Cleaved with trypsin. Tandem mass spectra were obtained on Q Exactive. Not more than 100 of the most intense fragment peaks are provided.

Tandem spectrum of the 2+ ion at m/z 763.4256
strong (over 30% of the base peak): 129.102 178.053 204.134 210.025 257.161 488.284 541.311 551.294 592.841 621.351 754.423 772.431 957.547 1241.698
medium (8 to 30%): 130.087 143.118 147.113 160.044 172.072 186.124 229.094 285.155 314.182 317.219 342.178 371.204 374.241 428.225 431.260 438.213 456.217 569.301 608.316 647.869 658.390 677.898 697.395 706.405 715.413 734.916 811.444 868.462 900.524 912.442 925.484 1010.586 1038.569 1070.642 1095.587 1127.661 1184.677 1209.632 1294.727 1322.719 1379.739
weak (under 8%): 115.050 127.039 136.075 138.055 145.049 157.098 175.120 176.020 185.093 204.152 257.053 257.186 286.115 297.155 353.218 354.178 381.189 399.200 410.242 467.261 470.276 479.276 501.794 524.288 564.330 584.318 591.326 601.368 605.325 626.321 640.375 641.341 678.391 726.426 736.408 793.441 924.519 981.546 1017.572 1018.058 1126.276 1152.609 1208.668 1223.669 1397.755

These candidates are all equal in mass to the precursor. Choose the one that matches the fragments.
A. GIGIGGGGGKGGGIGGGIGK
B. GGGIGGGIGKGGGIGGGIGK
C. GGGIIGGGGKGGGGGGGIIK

GGGIGGGIGKGGGIGGGIGK, candidate B.

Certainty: 99%
Fragment assignments: y1 at 147.113; y2 at 204.134; y3 at 317.219; y4 at 374.241; y5 at 431.260; y6 at 488.284; y7 at 601.368; y8 at 658.390; y9 at 715.413; y10 at 772.431; y11 at 900.524; y12 at 957.547; y12²⁺ at 479.276; y13 at 1070.642; y14 at 1127.661; y14²⁺ at 564.330; y15 at 1184.677; y15²⁺ at 592.841; y16 at 1241.698; y16²⁺ at 621.351; y17²⁺ at 677.898; y18²⁺ at 706.405; y19²⁺ at 734.916; b2 at 115.050; b3 at 172.072; b4 at 285.155; b5 at 342.178; b6 at 399.200; b7 at 456.217; b8 at 569.301; b9 at 626.321; b10 at 754.423; b11 at 811.444; b12 at 868.462; b13 at 925.484; b14 at 1038.569; b15 at 1095.587; b16 at 1152.609; b17 at 1209.632; b17²⁺ at 605.325; b18 at 1322.719; b19 at 1379.739; y1-H2O at 129.102; y1-NH3 at 130.087; y2-H2O at 186.124; b6-H2O at 381.189; b7-H2O at 438.213; b8-H2O at 551.294; b9-H2O at 608.316; b10-H2O at 736.408; b11-H2O at 793.441; a4 at 257.161; a5 at 314.182; a6 at 371.204; a7 at 428.225; a8 at 541.311; a10 at 726.426; a18 at 1294.727